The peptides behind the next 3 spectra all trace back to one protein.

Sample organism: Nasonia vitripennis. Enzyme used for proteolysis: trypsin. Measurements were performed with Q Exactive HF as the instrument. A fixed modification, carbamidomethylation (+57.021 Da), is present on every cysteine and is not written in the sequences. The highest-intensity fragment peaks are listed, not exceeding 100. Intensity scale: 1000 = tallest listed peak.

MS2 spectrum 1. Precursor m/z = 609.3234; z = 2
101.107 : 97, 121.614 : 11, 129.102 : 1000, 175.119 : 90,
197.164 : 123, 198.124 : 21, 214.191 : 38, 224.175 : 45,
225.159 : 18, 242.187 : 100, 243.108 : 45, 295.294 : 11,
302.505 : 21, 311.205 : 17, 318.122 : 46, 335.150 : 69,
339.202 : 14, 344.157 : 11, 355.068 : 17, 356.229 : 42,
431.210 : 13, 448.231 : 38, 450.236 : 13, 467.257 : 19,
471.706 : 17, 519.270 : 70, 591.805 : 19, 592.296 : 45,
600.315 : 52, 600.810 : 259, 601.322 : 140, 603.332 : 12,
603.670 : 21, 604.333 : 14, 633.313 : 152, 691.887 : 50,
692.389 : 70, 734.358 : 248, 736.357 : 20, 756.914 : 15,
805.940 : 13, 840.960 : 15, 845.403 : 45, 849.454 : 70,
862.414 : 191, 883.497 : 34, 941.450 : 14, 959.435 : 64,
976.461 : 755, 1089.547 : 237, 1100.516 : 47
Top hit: KINQTNAICR (99%)
Marked peaks:
a1	101.11
y1	175.12
a2	214.19
b2-H2O	224.18
b2-NH3	225.16
b2	242.19
int(NQ)	243.11
y2-NH3	318.12
y2	335.15
b3-NH3	339.20
int(NQT)	344.16
b3	356.23
y3-NH3	431.21
y3	448.23
b4-NH3	467.26
y4	519.27
prec-H2O++	600.32
prec-NH3++	600.81
y5	633.31
y6	734.36
y7	862.41
b8	883.50
y8-NH3	959.44
y8	976.46
y9	1089.55

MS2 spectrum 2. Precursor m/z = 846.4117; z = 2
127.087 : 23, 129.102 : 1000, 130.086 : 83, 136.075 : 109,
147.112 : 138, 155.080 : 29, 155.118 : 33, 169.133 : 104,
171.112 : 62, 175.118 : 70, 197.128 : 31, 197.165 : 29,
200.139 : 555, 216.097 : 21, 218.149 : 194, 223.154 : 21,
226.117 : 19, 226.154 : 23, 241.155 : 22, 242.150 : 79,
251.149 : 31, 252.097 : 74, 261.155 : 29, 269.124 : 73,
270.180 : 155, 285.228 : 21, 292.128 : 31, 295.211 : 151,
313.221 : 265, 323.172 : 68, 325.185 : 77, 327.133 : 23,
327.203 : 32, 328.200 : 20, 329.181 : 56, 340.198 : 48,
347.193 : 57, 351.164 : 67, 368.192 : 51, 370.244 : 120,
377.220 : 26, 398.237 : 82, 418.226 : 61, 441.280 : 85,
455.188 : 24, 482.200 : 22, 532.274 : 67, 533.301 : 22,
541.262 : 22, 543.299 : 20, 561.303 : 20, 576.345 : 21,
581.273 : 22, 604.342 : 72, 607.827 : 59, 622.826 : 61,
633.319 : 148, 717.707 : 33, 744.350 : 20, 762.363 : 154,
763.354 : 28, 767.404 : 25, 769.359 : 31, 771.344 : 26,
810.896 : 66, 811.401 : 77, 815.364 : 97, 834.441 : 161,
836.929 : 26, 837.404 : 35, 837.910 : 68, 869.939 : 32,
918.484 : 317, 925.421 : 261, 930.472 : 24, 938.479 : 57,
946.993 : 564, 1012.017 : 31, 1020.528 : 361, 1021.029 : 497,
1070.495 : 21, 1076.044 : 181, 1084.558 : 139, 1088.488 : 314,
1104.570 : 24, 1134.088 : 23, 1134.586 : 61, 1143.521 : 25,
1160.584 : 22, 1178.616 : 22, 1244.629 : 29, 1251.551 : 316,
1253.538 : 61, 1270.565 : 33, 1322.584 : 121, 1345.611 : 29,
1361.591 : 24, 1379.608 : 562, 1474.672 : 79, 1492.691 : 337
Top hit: AKIGAYYYETNAEAK (90%)
Marked peaks:
y1-H2O	129.10
y1-NH3	130.09
Y immonium	136.08
y1	147.11
int(IG)	171.11
b2	200.14
int(TN)	216.10
y2	218.15
int(IGA)	242.15
a3	285.23
int(GAY)	292.13
b3-H2O	295.21
b3	313.22
int(YY)	327.13
y3-H2O	329.18
y3	347.19
b4	370.24
y4	418.23
b5	441.28
int(GAYY)	455.19
y5	532.27
a6	576.35
b6	604.34
y6	633.32
y7-H2O	744.35
y7	762.36
b7	767.40
y14++	810.90
y14++ 13C	811.40
prec-H2O++	837.40
prec-NH3++	837.91
y8	925.42
b8	930.47
y9	1088.49
b10-NH3	1143.52
y10	1251.55
y11	1322.58
y12-H2O	1361.59
y12	1379.61
b13	1474.67
y13	1492.69

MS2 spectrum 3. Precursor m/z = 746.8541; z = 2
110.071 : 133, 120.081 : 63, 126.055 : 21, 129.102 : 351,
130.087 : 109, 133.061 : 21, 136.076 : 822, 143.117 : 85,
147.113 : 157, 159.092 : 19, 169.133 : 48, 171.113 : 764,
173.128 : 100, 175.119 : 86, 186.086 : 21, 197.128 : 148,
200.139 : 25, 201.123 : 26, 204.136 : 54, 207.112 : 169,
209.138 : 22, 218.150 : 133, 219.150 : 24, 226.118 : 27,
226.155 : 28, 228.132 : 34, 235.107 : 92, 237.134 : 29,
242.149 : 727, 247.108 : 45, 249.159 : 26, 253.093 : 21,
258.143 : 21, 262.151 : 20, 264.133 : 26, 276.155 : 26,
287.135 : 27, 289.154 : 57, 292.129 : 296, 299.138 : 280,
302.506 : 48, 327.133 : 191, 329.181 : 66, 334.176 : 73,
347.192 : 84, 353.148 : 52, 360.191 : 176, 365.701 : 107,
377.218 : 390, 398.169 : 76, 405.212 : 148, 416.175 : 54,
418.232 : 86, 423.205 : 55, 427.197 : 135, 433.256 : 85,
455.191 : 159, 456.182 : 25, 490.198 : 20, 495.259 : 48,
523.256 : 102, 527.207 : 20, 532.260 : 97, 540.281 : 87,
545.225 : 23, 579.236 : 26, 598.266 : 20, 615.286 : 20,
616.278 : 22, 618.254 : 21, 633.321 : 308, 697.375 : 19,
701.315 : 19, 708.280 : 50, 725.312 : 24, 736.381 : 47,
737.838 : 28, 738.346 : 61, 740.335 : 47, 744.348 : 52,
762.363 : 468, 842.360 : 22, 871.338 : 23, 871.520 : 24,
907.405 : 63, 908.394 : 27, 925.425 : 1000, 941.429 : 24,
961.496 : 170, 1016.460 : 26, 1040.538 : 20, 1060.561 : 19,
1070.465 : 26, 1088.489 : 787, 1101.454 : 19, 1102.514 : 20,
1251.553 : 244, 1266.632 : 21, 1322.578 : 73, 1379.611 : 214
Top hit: IGAYYYETNAEAK (99%)
Marked peaks:
y1-H2O	129.10
y1-NH3	130.09
Y immonium	136.08
a2	143.12
y1	147.11
b2	171.11
int(NA)	186.09
y2-H2O	200.14
y2-NH3	201.12
int(AY-CO)	207.11
y2	218.15
int(AY)	235.11
b3	242.15
int(TNA)	287.14
int(GAY)	292.13
int(YY-CO)	299.14
int(YY)	327.13
y3-H2O	329.18
y3	347.19
a4	377.22
int(AYY)	398.17
b4	405.21
int(ETNA)	416.18
y4	418.23
int(GAYY)	455.19
int(YYY)	490.20
y6	633.32
y7-H2O	744.35
y7	762.36
y8-NH3	908.39
y8	925.43
y9	1088.49
y10	1251.55
y11	1322.58
y12	1379.61

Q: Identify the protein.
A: glutathione transferase (100115470, A0A7M7TEH3).

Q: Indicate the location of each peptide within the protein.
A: KINQTNAICR (60-69), AKIGAYYYETNAEAK (100-114), IGAYYYETNAEAK (102-114).

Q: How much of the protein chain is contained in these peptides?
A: Residue count: 25 covered of 202 total (12%).